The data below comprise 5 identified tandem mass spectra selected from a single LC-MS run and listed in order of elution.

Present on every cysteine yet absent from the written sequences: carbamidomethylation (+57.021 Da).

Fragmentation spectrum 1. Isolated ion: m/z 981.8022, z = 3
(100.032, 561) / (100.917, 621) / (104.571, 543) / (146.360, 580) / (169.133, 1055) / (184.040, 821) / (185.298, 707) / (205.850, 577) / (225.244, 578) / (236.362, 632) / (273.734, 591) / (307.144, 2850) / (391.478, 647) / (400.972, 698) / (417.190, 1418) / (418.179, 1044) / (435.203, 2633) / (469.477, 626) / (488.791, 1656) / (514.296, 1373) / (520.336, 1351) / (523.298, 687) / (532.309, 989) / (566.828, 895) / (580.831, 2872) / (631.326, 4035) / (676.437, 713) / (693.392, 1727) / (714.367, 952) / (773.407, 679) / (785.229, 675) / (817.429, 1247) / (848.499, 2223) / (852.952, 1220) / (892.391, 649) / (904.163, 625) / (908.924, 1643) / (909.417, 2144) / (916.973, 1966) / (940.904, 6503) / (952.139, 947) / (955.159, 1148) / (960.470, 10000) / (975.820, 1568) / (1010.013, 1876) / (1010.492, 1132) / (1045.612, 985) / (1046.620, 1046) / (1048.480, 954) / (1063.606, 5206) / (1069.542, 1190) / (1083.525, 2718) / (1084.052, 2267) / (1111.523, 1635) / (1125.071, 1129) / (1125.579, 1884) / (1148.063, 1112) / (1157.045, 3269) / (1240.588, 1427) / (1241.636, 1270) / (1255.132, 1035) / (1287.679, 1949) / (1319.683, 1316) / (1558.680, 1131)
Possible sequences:
  RLLHGVGDKSPPQCSAEGEFM[+15.9949]PVQCK (firm)
Molecular formula: C124H199N37O40S3; Theoretical neutral mass: 2942.3837 Da; Share of listed intensity explained: 54%; Order taken from the database: R1-H4, G5-V6, G7-D8, P12-Q13, S15-E17, G18-F20, P22-V23, C25-K26
Annotated peaks:
307.144  y2 +CK
435.203  y3 +Q
631.326  y5 +PV
892.391  y15++
940.904  y16++ +P
1048.480  y18++ +KS
520.336  b4
676.437  b6 +GV
488.791  b9++ +GDK
1063.606  b10 +S
532.309  b10++
580.831  b11++ +P
693.392  b13++ +PQ
773.407  b14++ +C
916.973  b17++ +SAE
1083.525  b20++ +GEF
1157.045  b21++ +M[+15.9949]
417.190  y3-H2O
418.179  y3-NH3
714.367  y6-CH4SO
523.298  b10-H2O++
960.470  parent-CH4SO+++

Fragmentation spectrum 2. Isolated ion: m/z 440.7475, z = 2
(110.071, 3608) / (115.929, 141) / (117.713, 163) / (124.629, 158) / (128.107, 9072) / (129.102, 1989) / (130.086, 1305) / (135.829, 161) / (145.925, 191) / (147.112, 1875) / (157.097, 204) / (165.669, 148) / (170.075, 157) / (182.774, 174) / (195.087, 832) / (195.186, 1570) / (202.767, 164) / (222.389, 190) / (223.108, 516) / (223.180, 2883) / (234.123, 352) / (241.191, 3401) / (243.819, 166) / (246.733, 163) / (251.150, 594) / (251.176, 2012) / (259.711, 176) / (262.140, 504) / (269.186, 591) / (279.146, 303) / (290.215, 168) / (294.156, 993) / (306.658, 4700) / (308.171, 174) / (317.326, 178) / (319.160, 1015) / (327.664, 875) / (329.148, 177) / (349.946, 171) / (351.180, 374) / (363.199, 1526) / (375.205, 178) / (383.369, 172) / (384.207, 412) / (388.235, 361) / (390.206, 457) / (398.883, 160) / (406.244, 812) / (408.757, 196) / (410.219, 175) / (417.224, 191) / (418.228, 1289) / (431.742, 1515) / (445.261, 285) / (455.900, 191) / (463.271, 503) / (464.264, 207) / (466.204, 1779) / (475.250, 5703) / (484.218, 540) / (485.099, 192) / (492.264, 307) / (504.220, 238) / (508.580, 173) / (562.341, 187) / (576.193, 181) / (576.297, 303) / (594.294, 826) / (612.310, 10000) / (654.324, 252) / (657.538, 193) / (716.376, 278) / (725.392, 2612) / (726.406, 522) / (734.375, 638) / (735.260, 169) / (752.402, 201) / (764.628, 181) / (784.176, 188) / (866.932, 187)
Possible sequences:
  [+42.0106]-LLHGVGDK (firm)
Molecular formula: C39H65N11O12; Theoretical neutral mass: 879.4814 Da; Share of listed intensity explained: 78%; Order taken from the database: none
Annotated peaks:
147.112  y1 +K
262.140  y2 +D
319.160  y3 +G
418.228  y4 +V
475.250  y5 +G
612.310  y6 +H
306.658  y6++
725.392  y7 +L
363.199  y7++
269.186  b2 +[+42.0106]-LL
406.244  b3 +H
463.271  b4 +G
562.341  b5 +V
734.375  b7 +GD
129.102  y1-H2O
130.086  y1-NH3
594.294  y6-H2O
251.176  b2-H2O
388.235  b3-H2O
445.261  b4-H2O
716.376  b7-H2O
128.107  a1
241.191  a2
431.742  parent-H2O++
157.097  int GV
195.087  int HG
251.150  int LH
294.156  int HGV
308.171  int LHG
329.148  int GVGD
351.180  int HGVG
110.071  imm H

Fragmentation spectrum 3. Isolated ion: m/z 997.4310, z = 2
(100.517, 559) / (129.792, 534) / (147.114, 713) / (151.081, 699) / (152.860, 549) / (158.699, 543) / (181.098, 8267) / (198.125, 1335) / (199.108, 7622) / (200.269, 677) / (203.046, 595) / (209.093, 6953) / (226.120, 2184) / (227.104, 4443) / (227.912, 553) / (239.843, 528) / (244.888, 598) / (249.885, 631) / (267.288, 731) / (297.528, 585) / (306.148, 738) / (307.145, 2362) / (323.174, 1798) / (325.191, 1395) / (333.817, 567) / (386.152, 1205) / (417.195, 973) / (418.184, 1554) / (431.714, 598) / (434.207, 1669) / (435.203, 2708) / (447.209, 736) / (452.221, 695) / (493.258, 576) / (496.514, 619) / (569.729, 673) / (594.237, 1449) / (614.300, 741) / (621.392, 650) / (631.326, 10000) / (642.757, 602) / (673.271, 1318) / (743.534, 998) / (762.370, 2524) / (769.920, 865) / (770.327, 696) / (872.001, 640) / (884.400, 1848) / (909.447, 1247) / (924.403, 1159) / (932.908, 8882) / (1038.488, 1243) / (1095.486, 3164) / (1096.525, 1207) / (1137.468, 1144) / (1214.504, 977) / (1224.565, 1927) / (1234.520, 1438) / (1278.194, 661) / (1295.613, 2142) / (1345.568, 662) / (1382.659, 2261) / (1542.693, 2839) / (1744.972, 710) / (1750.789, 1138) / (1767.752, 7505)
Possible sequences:
  [+42.0106]-SPPQCSAEGEFMPVQCK (firm)
Molecular formula: C83H128N22O29S3; Theoretical neutral mass: 1992.8380 Da; Share of listed intensity explained: 64%; Order taken from the database: P3-Q4, C5-A7, P13-V14
Annotated peaks:
147.114  y1 +K
307.145  y2 +C
435.203  y3 +Q
631.326  y5 +PV
762.370  y6 +M
909.447  y7 +F
1038.488  y8 +E
1095.486  y9 +G
1767.752  y15
932.908  y16++ +P
227.104  b2 +[+42.0106]-SP
452.221  b4 +PQ
770.327  b7 +CSA
417.195  y3-H2O
418.184  y3-NH3
614.300  y5-NH3
924.403  y16-NH3++
209.093  b2-H2O
306.148  b3-H2O
434.207  b4-H2O
594.237  b5-H2O
199.108  a2
198.125  int PQ-CO
226.120  int PQ
323.174  int PPQ
325.191  int PVQ
386.152  int PQC

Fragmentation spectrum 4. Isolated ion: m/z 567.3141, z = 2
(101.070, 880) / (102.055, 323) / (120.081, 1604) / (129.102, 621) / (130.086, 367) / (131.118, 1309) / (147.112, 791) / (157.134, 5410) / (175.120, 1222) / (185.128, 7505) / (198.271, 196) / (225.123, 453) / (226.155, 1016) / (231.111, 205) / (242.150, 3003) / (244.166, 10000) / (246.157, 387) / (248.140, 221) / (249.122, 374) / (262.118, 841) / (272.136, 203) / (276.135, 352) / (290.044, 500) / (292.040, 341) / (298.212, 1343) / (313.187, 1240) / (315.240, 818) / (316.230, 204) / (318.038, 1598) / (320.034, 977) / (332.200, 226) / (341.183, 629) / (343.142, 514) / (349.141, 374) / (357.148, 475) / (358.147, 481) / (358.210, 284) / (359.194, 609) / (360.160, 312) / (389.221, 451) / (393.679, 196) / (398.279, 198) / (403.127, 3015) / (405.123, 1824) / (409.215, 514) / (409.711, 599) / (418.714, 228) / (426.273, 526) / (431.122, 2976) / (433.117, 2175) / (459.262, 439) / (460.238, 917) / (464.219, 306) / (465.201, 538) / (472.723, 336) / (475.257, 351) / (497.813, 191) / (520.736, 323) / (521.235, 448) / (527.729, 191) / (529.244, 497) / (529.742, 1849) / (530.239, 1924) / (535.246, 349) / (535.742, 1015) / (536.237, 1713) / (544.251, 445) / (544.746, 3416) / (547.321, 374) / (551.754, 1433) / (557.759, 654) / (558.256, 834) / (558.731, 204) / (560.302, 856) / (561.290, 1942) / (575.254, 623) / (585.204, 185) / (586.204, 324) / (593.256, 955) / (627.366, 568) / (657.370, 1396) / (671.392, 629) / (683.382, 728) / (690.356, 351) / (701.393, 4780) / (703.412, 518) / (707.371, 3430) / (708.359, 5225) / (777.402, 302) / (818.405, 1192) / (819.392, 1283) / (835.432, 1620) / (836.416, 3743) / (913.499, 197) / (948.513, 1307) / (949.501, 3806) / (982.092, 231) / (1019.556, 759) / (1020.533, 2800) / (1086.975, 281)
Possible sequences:
  LALQFTTN[+0.9840]PK (firm)
Molecular formula: C52H84N12O16; Theoretical neutral mass: 1132.6128 Da; Share of listed intensity explained: 52%; Order taken from the database: none
Annotated peaks:
147.112  y1 +K
244.166  y2 +P
359.194  y3 +N[+0.9840]
460.238  y4 +T
561.290  y5 +T
708.359  y6 +F
836.416  y7 +Q
418.714  y7++
949.501  y8 +L
475.257  y8++
1020.533  y9 +A
185.128  b2 +LA
298.212  b3 +L
426.273  b4 +Q
129.102  y1-H2O
130.086  y1-NH3
226.155  y2-H2O
341.183  y3-H2O
690.356  y6-H2O
818.405  y7-H2O
819.392  y7-NH3
409.711  y7-H2O++
657.370  b6-NH3
157.134  a2
398.279  a4
231.111  int FT-H2O
242.150  int LQ
248.140  int QF-CO
249.122  int FT
276.135  int QF
313.187  int ALQ
389.221  int LQF
465.201  int FTTN[+0.9840]
101.070  imm Q
120.081  imm F

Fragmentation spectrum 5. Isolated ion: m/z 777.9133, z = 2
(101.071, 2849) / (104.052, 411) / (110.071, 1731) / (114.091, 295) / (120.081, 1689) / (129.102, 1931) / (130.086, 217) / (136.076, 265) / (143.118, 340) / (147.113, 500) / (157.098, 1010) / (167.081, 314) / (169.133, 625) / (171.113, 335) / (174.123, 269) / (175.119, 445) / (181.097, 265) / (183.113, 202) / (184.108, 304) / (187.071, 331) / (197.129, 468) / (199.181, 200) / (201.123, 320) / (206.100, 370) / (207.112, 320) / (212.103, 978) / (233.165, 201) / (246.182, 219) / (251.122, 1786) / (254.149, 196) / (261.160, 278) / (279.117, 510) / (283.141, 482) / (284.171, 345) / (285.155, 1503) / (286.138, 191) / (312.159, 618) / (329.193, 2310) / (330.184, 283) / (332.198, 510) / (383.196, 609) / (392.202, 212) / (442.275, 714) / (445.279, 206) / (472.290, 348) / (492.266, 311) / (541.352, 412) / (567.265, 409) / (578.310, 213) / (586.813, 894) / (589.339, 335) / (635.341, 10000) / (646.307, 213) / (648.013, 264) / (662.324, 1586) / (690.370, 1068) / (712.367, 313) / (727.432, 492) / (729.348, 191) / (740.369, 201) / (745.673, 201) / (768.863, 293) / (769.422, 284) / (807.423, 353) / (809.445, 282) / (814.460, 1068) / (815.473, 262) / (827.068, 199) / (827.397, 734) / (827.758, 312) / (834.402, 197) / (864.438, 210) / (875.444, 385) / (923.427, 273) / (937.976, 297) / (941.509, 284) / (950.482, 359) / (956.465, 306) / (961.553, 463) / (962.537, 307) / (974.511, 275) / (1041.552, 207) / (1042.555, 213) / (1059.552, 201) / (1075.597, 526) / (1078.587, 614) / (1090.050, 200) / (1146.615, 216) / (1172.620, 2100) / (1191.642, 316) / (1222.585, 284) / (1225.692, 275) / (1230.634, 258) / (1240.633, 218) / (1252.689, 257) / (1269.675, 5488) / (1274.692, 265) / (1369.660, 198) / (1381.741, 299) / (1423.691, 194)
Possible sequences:
  GVQPPNFSWVLPGR picked at isotope +1 (good)
Molecular formula: C73H108N20O18; Theoretical neutral mass: 1552.8150 Da; Share of listed intensity explained: 56%; Order taken from the database: G1-V2, P5-F7, P12-G13
Annotated peaks:
175.119  y1 +R
329.193  y3 +PG
442.275  y4 +L
541.352  y5 +V
727.432  y6 +W
814.460  y7 +S
1172.620  y10 +PNF
586.813  y10++
1269.675  y11 +P
635.341  y11++
157.098  b2 +GV
285.155  b3 +Q
740.369  b7
827.397  b8 +S
578.310  y10-NH3++
690.370  y12-H2O++
129.102  a2
184.108  int PN-CO
212.103  int PN
101.071  imm Q
120.081  imm F

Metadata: The sample was obtained from Homo sapiens. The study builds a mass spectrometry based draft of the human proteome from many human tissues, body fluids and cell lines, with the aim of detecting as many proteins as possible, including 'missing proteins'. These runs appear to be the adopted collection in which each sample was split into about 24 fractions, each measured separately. Digestion enzyme: trypsin. The spectra were recorded with HCD fragmentation.